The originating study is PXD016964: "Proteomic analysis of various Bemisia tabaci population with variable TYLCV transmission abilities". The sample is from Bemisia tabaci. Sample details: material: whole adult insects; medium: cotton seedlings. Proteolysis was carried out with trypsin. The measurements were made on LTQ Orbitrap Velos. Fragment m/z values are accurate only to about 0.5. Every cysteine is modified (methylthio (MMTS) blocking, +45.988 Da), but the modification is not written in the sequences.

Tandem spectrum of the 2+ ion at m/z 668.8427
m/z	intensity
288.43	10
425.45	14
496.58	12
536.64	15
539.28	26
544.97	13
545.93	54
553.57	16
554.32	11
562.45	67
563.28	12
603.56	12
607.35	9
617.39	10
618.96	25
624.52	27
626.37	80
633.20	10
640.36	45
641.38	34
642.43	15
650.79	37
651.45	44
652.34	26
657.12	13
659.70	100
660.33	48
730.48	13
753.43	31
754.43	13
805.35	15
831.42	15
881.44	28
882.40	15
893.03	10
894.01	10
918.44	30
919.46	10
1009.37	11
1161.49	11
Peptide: MDTASTLNDKLK
P(correct): 0.99
Alternatives: none found
PTMs: none
Chemical formula: C55H97N15O21S
Calculated mass: 1335.6704 Da
Precursor error: +0.3 ppm
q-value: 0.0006
Protein: Uncharacterized protein (BEMITA_LOCUS12434, A0A9P0AL26)
Taxon: Bemisia tabaci
Observed mass: 1335.671 Da
Peaks accounted for: 617.39 is y5+ | 730.48 is y6+ | 831.42 is y7+ | 918.44 is y8+ | 545.93 is y10++ | 603.56 is y11++ | 607.35 is b6+ | 539.28 is b10++ | 659.70 is precursor-H2O++ | 919.46 is y8+ isotope